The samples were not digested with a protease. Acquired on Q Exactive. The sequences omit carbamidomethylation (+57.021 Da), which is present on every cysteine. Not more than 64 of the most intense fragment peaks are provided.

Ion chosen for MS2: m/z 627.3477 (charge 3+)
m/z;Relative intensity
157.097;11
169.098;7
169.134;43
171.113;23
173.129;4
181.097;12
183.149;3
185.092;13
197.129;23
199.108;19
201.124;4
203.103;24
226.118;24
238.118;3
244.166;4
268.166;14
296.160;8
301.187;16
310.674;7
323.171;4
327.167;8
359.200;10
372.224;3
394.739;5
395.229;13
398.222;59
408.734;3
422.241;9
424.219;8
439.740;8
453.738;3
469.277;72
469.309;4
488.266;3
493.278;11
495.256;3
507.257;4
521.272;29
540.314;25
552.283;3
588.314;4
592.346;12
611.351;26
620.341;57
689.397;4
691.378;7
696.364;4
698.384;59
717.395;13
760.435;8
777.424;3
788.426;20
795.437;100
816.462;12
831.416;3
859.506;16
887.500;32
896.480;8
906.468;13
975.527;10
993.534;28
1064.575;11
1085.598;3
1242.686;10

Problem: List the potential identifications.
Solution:
1) VPPTPQPVAPTPSAAPAGPK (confidence 0.98)

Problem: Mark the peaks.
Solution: 795.437: y9, 469.277: y5, 698.384: y8, 398.222: y9²⁺, 620.341: b6, 169.134: a2, 887.500: b9, 521.272: int(PPTPQ), 993.534: y11, 611.351: y7, 540.314: y6, 226.118: int(PQ), 197.129: b2, 171.113: int(VA), 199.108: int(PT), 859.506: a9, 301.187: y3, 268.166: int(PVA), 185.092: int(PS), 395.229: b4, 717.395: b7, 181.097: int(PT-H2O), 816.462: b8, 592.346: a6, 1064.575: y12, 493.278: int(PQPVA), 157.097: int(PS-CO), 975.527: y11-H2O, 1242.686: y14-H2O, 422.241: int(PQPV), 296.160: int(PPT), 896.480: y10, 327.167: int(TPQ), 424.219: int(PTPQ), 439.740: y10-H2O²⁺, 169.098: int(AP), 689.397: a7, 244.166: y2, 323.171: int(PQP), 777.424: y9-H2O, 495.256: int(PSAAPA), 1085.598: b11, 488.266: y11-H2O²⁺, 372.224: y4

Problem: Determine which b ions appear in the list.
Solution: b2, b4, b6, b7, b8, b9 and b11.

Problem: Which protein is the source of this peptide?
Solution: Dihydrolipoyllysine-residue acetyltransferase component of pyruvate dehydrogenase complex, mitochondrial (Dlat, Q8BMF4, Mus musculus), residues 328 to 347.

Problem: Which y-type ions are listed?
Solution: y2, y3, y4, y5, y6, y7, y8, y9, y10, y11 and y12.

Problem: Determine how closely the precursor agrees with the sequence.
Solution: Against the calculated m/z of 627.3474, the error is +0.5 ppm.